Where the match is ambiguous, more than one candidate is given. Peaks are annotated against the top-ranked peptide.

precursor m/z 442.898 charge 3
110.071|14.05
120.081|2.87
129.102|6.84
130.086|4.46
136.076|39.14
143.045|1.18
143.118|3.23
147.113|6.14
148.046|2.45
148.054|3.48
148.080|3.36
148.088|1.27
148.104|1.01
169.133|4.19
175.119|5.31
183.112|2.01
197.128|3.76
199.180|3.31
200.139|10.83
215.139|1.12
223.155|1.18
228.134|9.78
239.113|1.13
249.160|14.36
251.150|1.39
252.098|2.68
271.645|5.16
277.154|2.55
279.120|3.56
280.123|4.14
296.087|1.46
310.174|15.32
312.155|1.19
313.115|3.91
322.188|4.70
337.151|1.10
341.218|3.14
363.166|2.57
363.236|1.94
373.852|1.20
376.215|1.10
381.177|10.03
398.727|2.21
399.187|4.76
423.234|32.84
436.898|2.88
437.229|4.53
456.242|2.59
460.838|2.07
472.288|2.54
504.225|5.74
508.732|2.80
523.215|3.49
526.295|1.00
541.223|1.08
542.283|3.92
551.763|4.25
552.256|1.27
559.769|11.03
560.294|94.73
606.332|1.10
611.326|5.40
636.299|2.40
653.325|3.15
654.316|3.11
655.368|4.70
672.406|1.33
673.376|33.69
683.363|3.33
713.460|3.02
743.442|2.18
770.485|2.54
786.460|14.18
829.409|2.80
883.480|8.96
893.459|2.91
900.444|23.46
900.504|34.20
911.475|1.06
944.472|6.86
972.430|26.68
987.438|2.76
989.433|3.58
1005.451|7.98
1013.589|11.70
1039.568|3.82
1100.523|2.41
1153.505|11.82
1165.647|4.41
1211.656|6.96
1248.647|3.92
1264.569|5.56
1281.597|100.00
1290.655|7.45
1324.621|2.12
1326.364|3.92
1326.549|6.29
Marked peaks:
m/z 175.119: y1
m/z 322.188: y2
m/z 423.234: y3
m/z 560.294: y4
m/z 673.376: y5
m/z 786.460: y6
m/z 900.504: y7
m/z 1013.589: y8
m/z 1211.656: y10
m/z 606.332: y10++
m/z 541.223: b5
m/z 654.316: b6
m/z 542.283: y4-H2O
m/z 271.645: y4-H2O++
m/z 655.368: y5-H2O
m/z 883.480: y7-NH3
m/z 296.087: b3-H2O
m/z 523.215: b5-H2O
m/z 636.299: b6-H2O
m/z 436.898: parent-H2O+++
m/z 437.229: parent-NH3+++
m/z 312.155: int(N(-17.03)TI)
m/z 341.218: int(INL)
m/z 110.071: Imm-H
m/z 120.081: Imm-F
Sequence: DN(-17.03)TINLIHTFR, probability 70%

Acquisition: This one is from Homo sapiens. The sample: strain: Jurkat T cells with Raji B cells; material: cell lysate; extract: Strep-Tactin affinity purification of PD-1 complexes. The peptides result from digestion with trypsin. The instrument was Orbitrap Fusion Lumos. Fragments with a clear isotope pattern were recalculated as singly charged ions.